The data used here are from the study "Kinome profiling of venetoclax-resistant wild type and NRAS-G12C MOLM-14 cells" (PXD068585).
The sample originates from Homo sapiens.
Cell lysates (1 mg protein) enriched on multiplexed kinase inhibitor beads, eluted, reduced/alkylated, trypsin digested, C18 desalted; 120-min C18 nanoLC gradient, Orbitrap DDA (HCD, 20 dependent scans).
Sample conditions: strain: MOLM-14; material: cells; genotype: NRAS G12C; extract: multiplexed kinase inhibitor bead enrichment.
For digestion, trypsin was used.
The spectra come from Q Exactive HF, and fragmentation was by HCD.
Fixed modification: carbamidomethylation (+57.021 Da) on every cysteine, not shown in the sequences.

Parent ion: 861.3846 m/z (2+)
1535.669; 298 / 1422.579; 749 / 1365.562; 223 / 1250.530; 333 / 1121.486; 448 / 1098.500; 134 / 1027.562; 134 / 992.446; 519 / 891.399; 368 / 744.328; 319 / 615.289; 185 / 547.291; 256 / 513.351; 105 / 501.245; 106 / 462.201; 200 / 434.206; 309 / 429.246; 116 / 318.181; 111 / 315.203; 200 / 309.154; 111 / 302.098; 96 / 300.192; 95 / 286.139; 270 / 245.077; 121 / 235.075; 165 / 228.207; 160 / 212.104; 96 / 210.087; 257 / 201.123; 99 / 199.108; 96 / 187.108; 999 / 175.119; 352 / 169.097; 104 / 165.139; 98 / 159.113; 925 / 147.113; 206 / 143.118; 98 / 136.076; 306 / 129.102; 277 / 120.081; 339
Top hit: SVLGDEETFENYYR
Chance of being right: 99%
Mods: none
Formula: C76H108N18O28
Calculated mass: 1720.7580 Da
Matched intensity: 69%
Bond coverage: 11 of 13
Organism: Homo sapiens
Precursor neutral mass: 1720.755 Da
Stretches of unproven order: S1-V2
Peak assignments: 120.081 -> imm(F) | 136.076 -> imm(Y) | 159.113 -> a2 | 169.097 -> b2-H2O | 175.119 -> y1 | 187.108 -> b2 | 245.077 -> int(DE) | 286.139 -> int(LGD) | 300.192 -> b3 | 302.098 -> int(GDE) | 501.245 -> y3 | 615.289 -> y4 | 744.328 -> y5 | 891.399 -> y6 | 992.446 -> y7 | 1121.486 -> y8 | 1250.530 -> y9 | 1365.562 -> y10 | 1422.579 -> y11 | 1535.669 -> y12